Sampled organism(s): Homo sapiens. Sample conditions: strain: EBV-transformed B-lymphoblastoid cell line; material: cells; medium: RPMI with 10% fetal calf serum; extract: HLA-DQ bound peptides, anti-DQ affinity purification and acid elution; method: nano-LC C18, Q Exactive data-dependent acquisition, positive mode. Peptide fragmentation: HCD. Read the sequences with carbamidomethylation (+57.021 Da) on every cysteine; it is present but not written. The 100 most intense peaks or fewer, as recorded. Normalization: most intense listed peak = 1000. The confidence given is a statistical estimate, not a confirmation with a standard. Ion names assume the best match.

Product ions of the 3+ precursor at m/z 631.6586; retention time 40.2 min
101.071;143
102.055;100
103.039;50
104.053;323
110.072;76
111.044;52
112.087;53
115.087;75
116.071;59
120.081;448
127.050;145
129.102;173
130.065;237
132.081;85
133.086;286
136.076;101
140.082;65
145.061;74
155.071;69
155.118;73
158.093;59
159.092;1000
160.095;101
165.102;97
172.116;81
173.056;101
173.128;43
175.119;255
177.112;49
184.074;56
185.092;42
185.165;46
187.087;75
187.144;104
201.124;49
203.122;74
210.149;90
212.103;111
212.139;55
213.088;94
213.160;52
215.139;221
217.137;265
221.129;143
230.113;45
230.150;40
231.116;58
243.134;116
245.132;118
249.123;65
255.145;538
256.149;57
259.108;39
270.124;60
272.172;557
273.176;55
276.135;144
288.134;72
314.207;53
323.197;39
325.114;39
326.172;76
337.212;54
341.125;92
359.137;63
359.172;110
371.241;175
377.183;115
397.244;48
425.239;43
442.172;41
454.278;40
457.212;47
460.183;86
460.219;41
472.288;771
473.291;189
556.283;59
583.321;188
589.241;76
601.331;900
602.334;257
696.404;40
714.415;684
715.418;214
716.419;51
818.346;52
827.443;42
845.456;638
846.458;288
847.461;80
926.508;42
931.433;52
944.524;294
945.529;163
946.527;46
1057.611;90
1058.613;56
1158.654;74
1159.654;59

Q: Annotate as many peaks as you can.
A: 175.119 (y1 +R), 272.172 (y2 +P), 371.241 (y3 +V), 472.288 (y4 +T), 601.331 (y5 +E), 714.415 (y6 +L), 845.456 (y7 +M), 944.524 (y8 +V), 1057.611 (y9 +L), 1158.654 (y10 +T), 173.056 (b2 +GD), 359.137 (b3 +W), 460.183 (b4 +T), 158.093 (y1-NH3), 255.145 (y2-NH3), 454.278 (y4-H2O), 583.321 (y5-H2O), 696.404 (y6-H2O), 827.443 (y7-H2O), 926.508 (y8-H2O), 341.125 (b3-H2O), 442.172 (b4-H2O), 589.241 (b5-H2O), 818.346 (b7-H2O), 931.433 (b8-H2O), 145.061 (a2), 173.128 (int. TV-CO), 185.165 (int. LV-CO), 187.144 (int. TL-CO), 201.124 (int. TV), 203.122 (int. VM-CO), 212.103 (int. QT-H2O), 213.160 (int. LV), 215.139 (int. TL), 217.137 (int. ML-CO), 221.129 (int. TF-CO), 230.113 (int. QT), 231.116 (int. VM), 243.134 (int. LE), 245.132 (int. ML), 249.123 (int. TF), 270.124 (int. WT-H2O), 276.135 (int. FQ), 288.134 (int. WT), 314.207 (int. TLV), 359.172 (int. TFQ-H2O), 377.183 (int. TFQ), 101.071 (Imm-Q), 102.055 (Imm-E), 104.053 (Imm-M), 112.087 (Imm-R-NH3), 120.081 (Imm-F), 159.092 (Imm-W), 160.095 (Imm-W 13C), 256.149 (y2-NH3 13C), 273.176 (y2 13C), 473.291 (y4 13C), 602.334 (y5 13C), 715.418 (y6 13C), 716.419 (y6 13C2), 846.458 (y7 13C), 847.461 (y7 13C2), 945.529 (y8 13C), 946.527 (y8 13C2), 1058.613 (y9 13C), 1159.654 (y10 13C)

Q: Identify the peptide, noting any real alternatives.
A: GDWTFQTLVMLETVPR (secure)

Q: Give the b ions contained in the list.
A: b2, b3 and b4.

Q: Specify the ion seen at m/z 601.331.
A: m/z 601.331 is identified as y5, representing the last 5 residues (ETVPR), charge 1+.

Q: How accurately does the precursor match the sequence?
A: The theoretical value, m/z 631.6573, yields a relative error of +2.0 ppm.